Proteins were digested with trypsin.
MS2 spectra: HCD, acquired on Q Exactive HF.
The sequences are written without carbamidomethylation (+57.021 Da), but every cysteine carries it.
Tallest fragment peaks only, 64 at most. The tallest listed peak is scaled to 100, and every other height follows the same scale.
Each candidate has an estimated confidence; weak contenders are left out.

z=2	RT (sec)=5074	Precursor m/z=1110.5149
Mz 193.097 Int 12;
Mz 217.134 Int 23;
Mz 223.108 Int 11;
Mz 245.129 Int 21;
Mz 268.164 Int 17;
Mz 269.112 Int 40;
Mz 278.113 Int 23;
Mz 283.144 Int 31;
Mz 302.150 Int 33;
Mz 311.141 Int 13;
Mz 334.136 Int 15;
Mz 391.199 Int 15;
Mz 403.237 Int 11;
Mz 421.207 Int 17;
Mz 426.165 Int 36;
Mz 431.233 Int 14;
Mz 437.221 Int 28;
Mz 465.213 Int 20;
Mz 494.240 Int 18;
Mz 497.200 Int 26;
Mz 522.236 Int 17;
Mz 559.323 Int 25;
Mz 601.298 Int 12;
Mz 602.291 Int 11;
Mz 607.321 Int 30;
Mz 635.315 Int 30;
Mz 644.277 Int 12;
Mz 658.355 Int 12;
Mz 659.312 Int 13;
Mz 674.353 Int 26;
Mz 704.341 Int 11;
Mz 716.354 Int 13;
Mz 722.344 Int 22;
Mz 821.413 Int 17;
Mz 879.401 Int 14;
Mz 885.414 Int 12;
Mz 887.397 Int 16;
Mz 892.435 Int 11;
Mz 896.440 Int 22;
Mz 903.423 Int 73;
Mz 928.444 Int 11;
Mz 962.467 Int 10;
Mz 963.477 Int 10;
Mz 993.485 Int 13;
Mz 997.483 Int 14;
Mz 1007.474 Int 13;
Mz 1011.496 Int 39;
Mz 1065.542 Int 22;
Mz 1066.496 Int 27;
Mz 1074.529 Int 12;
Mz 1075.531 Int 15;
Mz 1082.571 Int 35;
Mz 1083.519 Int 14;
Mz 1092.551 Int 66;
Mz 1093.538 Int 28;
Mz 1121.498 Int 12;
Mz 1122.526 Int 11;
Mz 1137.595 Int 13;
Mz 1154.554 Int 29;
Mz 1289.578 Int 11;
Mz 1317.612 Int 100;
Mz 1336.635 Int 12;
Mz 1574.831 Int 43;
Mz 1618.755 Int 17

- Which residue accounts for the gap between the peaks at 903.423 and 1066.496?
  Gap 163.073: tyrosine (Y), residue mass 163.063.

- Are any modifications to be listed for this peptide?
  No, none.

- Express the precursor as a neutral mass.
  2219.015 Da, found by subtracting 1.00728 from the m/z and multiplying the difference by 2.

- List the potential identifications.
  1. YFDAFDKPVAYPFGYGLSY [0.99]

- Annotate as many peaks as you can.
  268.164 internal PVA | 269.112 y2 | 278.113 internal GYG | 283.144 a2 | 302.150 internal PFG | 311.141 b2 | 391.199 internal FDK | 421.207 y4-H2O | 426.165 b3 | 431.233 internal PVAY | 465.213 internal YPFG | 497.200 b4 | 522.236 internal PFGYG | 602.291 y5 | 644.277 b5 | 659.312 y6 | 885.414 y8-H2O | 887.397 b7 | 903.423 y8 | 1066.496 y9 | 1083.519 b9 | 1154.554 b10 | 1317.612 b11 | 1618.755 b14